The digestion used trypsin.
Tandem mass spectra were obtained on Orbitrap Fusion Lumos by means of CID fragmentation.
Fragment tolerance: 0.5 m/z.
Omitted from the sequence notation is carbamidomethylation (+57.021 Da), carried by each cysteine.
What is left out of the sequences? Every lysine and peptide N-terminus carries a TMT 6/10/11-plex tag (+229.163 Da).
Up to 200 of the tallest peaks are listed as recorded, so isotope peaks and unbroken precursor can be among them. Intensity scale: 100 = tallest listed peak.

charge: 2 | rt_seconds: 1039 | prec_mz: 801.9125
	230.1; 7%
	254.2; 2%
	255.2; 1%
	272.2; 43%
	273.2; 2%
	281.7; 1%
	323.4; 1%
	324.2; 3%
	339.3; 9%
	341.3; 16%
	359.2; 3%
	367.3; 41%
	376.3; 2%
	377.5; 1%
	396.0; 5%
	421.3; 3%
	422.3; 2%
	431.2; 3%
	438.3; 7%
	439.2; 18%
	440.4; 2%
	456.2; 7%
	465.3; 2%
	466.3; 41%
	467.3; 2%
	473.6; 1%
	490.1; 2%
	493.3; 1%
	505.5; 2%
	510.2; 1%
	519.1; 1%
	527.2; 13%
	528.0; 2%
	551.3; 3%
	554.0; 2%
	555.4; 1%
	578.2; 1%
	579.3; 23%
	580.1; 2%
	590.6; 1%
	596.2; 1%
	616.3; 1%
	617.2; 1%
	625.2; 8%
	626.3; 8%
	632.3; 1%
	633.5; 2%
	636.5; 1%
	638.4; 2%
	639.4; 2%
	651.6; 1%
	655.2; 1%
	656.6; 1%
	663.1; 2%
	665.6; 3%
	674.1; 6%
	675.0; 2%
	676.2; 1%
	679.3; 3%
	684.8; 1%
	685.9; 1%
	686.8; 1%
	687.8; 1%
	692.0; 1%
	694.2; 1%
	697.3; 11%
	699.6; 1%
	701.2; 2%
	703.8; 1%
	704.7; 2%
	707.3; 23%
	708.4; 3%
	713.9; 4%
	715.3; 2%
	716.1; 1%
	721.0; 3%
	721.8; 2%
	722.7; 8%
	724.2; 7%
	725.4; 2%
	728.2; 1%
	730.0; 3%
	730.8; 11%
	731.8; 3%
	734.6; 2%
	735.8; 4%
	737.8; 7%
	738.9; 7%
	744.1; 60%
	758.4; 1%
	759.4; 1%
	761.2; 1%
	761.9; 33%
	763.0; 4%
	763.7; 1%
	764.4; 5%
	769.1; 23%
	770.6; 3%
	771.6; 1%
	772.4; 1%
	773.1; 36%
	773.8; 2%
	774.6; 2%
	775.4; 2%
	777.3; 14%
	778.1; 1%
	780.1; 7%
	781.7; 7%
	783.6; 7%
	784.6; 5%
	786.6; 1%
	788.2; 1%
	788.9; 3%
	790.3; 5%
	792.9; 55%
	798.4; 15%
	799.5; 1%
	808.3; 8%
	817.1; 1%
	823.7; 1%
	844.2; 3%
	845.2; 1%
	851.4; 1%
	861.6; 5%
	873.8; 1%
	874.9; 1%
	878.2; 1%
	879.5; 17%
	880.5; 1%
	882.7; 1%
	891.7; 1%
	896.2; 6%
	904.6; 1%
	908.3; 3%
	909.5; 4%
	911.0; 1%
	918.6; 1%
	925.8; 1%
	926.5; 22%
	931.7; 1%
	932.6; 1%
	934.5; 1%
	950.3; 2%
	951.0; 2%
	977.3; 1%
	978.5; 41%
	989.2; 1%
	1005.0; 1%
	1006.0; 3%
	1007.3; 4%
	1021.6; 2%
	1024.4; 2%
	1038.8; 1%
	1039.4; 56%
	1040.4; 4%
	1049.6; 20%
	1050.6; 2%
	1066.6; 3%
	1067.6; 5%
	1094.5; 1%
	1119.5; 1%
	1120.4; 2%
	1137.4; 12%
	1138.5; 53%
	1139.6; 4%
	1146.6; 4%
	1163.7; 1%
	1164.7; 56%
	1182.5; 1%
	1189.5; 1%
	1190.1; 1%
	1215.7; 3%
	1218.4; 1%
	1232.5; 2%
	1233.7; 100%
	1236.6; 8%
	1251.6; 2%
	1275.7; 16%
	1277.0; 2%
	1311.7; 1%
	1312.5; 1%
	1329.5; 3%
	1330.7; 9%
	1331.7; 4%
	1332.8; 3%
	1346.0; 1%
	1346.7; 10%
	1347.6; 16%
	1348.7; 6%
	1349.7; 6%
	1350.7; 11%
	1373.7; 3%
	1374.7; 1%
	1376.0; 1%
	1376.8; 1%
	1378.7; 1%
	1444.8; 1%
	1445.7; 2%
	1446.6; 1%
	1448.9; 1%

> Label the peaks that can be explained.
272.2 y2
439.2 y3
625.2 y5
724.2 y6
1137.4 y10
1236.6 y11
367.3 b1
466.3 b2
579.3 b3
879.5 b6
978.5 b7
1049.6 b8
1164.7 b9
341.3 y3-H3PO4
456.2 y4-H3PO4
527.2 y5-H3PO4
697.3 y7-H3PO4
777.3 y7-H2O
798.4 y8-H3PO4
926.5 y9-H3PO4
1039.4 y10-H3PO4
1138.5 y11-H3PO4
1146.6 b9-H2O
1233.7 b10-H3PO4
1330.7 b11-H3PO4
339.3 a1
438.3 a2
551.3 a3
679.3 a4
707.3 b4 or y6-NH3
792.9 p-H2O++
467.3 b2 iso1
580.1 b3 iso1
799.5 y8-H3PO4 iso1
880.5 b6 iso1
1040.4 y10-H3PO4 iso1
1050.6 b8 iso1
1139.6 y11-H3PO4 iso1

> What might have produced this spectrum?
HVLQTAVADS(+79.97)PR (confidence 0.99)

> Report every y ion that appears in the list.
y2, y3, y5, y6, y10 and y11.